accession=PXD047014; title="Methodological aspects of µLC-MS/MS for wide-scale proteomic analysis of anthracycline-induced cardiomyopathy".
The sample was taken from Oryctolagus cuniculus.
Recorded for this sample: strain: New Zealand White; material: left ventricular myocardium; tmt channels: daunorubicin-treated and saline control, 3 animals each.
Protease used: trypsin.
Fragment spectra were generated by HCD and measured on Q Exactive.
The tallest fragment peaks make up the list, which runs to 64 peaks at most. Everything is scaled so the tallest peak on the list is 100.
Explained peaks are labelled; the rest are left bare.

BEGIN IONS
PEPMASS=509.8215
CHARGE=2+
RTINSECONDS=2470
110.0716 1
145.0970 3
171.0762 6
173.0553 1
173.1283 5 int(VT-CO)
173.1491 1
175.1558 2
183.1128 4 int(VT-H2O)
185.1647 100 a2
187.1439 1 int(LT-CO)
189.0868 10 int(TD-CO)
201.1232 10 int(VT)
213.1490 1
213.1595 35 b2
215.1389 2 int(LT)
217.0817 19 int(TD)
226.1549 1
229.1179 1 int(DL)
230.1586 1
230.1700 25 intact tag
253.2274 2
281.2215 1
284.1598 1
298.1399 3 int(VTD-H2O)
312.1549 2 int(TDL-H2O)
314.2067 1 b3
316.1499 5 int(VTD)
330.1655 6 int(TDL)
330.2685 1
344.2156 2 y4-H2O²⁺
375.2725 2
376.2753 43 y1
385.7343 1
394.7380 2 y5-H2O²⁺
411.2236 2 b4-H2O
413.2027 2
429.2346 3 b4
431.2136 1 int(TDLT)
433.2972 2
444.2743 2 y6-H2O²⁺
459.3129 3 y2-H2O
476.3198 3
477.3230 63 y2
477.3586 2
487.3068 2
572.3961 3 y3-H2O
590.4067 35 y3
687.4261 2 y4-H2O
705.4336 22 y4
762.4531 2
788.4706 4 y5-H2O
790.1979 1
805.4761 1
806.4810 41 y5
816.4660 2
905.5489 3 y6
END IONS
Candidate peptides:
* IVTDLTK[TMT6plex] | 70%
* LVTDLTK[TMT6plex] | 25%